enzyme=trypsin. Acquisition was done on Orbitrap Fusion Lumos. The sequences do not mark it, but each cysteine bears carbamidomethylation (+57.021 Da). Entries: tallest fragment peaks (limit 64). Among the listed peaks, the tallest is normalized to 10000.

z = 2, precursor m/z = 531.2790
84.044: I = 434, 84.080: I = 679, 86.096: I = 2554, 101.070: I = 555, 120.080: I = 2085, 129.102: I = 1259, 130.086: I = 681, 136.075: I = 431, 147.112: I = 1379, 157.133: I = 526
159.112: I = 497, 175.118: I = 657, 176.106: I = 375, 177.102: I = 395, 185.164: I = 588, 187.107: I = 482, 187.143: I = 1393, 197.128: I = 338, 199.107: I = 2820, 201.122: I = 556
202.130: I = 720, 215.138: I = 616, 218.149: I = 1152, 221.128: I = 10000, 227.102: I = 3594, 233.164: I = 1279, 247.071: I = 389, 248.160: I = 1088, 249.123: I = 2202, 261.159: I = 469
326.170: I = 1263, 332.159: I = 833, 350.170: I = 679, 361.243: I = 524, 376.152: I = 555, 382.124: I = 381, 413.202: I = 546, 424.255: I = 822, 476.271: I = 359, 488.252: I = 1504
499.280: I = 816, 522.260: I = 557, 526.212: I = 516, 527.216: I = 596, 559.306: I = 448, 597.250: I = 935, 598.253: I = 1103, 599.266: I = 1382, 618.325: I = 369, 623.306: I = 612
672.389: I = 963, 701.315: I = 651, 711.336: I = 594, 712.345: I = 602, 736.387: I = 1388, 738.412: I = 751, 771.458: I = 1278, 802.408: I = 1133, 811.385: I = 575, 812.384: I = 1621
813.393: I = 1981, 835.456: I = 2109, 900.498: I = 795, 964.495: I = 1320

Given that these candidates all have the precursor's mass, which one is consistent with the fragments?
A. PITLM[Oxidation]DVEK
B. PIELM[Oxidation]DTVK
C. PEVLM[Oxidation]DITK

C

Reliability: very high, 99%
Peak annotations: y1 147.112; y2 248.160; y3 361.243; y4 476.271; y5 623.306; y6 736.387; y7 835.456; y8 964.495; b2 227.102; b3 326.170; b6 701.315; y1-H2O 129.102; y1-NH3 130.086; y5-CH4SO 559.306; y6-CH4SO 672.389; y7-CH4SO 771.458; y8-CH4SO 900.498; a2 199.107; prec-CH4SO++ 499.280; internal LM[Oxidation]D 376.152; imm(E-H2O) 84.044; imm(K-NH3) 84.080; imm(L/I) 86.096